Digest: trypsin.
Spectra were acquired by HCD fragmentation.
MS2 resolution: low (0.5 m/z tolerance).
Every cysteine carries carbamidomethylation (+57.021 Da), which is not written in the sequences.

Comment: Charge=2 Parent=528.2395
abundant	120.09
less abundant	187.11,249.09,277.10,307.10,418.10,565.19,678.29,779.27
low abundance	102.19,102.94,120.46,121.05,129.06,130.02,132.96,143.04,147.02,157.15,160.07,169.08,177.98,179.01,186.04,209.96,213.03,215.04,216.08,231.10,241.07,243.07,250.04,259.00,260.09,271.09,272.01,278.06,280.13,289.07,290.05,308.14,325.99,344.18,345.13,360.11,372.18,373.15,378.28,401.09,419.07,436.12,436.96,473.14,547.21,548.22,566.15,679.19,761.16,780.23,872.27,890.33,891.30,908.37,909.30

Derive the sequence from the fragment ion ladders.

Precursor at m/z 528.2395 and 2+, hence neutral mass 1054.464 Da.

For the y series, read from the C-terminus and start from water plus a proton (19.018):
y1 147.02: +128.00 = K/Q
y2 307.10: +160.08 = C(+57.02)
y3 436.12: +129.02 = E
y4 565.19: +129.07 = E
y5 678.29: +113.10 = L/I
y6 779.27: +100.98 = T
y7 908.37: +129.10 = E
Taking the last y ion from MH+ leaves 147.10 = F

b series, N-terminal residue first, counted from a proton (1.007):
b2 277.10: +276.09 = possibly E + F, or E + M(+15.99), or L/I + Y (order not shown)
b3 378.28: +101.18 = T
b ion 909.30: +531.02 = a gap that this step does not resolve
Subtracting water and the last b ion from MH+: 128.16 = K/Q

Sequence matched: FETLEECK (theoretical mass 1054.464 Da). These steps cannot tell L from I or K from Q.

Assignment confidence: secure, 99%
Explained peaks: 129.06 [y1-18]; 147.02 [y1]; 249.09 [a2]; 259.00 [b2-18]; 277.10 [b2]; 289.07 [y2-18]; 307.10 [y2]; 360.11 [b3-18]; 378.28 [b3]; 418.10 [y3-18]; 436.12 [y3]; 436.96 [y3+i]; 473.14 [b4-18]; 547.21 [y4-18]; 565.19 [y4]; 566.15 [y4+i]; 678.29 [y5]; 679.19 [y5+i]; 779.27 [y6]; 780.23 [y6+i]; 890.33 [y7-18]; 908.37 [y7]; 909.30 [b7]